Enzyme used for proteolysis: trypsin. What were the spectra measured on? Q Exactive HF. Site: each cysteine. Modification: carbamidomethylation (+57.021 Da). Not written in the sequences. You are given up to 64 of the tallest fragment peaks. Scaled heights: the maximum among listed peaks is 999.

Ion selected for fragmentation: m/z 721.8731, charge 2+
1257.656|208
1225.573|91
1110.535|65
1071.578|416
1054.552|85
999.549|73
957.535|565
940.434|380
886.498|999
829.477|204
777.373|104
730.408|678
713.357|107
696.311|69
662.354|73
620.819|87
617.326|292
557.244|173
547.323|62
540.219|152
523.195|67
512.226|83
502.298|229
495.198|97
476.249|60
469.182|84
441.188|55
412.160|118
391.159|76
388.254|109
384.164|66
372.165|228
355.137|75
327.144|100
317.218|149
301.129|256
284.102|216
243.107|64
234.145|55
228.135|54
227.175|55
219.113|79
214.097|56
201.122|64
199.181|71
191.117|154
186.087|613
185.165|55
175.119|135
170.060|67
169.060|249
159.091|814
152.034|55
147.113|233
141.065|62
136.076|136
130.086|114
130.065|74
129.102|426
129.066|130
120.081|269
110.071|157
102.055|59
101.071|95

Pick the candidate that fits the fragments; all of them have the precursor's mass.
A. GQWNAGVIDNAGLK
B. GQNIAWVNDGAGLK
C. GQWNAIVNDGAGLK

The peptide is GQWNAGVIDNAGLK (A).

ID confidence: 0.99
Interpreted peaks: 147.113 y1+ +K; 317.218 y3+ +GL; 388.254 y4+ +A; 502.298 y5+ +N; 617.326 y6+ +D; 730.408 y7+ +I; 829.477 y8+ +V; 886.498 y9+ +G; 957.535 y10+ +A; 1071.578 y11+ +N; 1257.656 y12+ +W; 186.087 b2+ +GQ; 372.165 b3+ +W; 557.244 b5+ +NA; 129.102 y1-H2O+; 130.086 y1-NH3+; 1054.552 y11-NH3+; 620.819 y12-NH3++; 169.060 b2-NH3+; 355.137 b3-NH3+; 469.182 b4-NH3+; 540.219 b5-NH3+; 696.311 b7-NH3+; 713.357 prec-NH3++; 129.066 AG internal; 228.135 AGV internal; 243.107 NAG internal; 301.129 WN internal; 101.071 imm Q; 159.091 imm W